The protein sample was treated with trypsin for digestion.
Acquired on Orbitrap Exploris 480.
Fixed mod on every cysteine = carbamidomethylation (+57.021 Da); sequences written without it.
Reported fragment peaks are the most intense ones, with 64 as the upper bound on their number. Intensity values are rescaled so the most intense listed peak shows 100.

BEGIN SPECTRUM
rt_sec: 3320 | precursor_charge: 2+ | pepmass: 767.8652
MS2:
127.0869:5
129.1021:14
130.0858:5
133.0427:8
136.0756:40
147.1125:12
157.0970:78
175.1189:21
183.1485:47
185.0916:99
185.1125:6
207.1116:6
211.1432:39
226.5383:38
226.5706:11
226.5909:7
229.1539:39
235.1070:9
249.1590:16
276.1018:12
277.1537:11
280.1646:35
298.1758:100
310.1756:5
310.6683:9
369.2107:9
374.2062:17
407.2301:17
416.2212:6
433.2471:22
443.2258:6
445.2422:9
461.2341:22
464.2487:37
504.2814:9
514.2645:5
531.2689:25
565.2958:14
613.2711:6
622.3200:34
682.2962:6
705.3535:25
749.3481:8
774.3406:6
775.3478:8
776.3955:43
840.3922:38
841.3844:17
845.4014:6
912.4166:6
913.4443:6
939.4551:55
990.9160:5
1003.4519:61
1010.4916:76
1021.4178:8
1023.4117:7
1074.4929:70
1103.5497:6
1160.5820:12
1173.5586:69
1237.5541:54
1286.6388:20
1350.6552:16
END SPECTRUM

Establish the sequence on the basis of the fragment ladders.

Precursor neutral mass is 1533.716 Da (m/z 767.8652, charge state 2+).

y-ion series, C-terminus onward, starting at 19.018 (water plus a proton):
y1 147.1125: +128.0947 = K
y2 310.1756: +163.0631 = Y
y3 407.2301: +97.0545 = P
y4 464.2487: +57.0186 = G
y5 565.2958: +101.0471 = T
y6 622.3200: +57.0242 = G
y8 840.3922: +218.0722 = maybe A + M(+15.99), or M + S; order not shown
y9 1003.4519: +163.0597 = Y
y10 1074.4929: +71.0410 = A
y11 1237.5541: +163.0612 = Y
From the last y ion to the intact peptide (MH+): 297.17 = a gap of unknown composition

b-ion series, N-terminus onward, starting at 1.007 (a proton):
b2 185.0916: +184.0843 = maybe P + S; order not shown
b3 298.1758: +113.0842 = L/I
b4 461.2341: +163.0583 = Y

Sequence with mass gaps: {184.0843}LYAY{218.0722}GTGPYK. L is written for L/I.

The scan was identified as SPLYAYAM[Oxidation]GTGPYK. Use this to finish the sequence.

184.0843: SP, 184.085 by calculation
218.0722: AM[Oxidation], 218.073 by calculation
Peptide mass: 1533.717 Da (calculated).

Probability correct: 99%
Fragment matches:
y1-H2O: 129.1021
y1-NH3: 130.0858
immonium Y: 136.0756
y1: 147.1125
a2: 157.0970
internal PL-CO: 183.1485
b2: 185.0916
internal YA-CO: 207.1116
internal PL: 211.1432
internal YA: 235.1070
internal LY-CO: 249.1590
internal AM[Oxidation]G: 276.1018
internal LY: 277.1537
b3-H2O: 280.1646
b3: 298.1758
y2: 310.1756
internal PLY: 374.2062
y3: 407.2301
a4: 433.2471
b4-H2O: 443.2258
internal PLYA: 445.2422
b4: 461.2341
y4: 464.2487
b5-H2O: 514.2645
y5: 565.2958
y6: 622.3200
y7-CH4SO: 705.3535
y8-CH4SO: 776.3955
y8: 840.3922
y9-CH4SO: 939.4551
y9: 1003.4519
y10-CH4SO: 1010.4916
y10: 1074.4929
y11-CH4SO: 1173.5586
y11: 1237.5541
y12-CH4SO: 1286.6388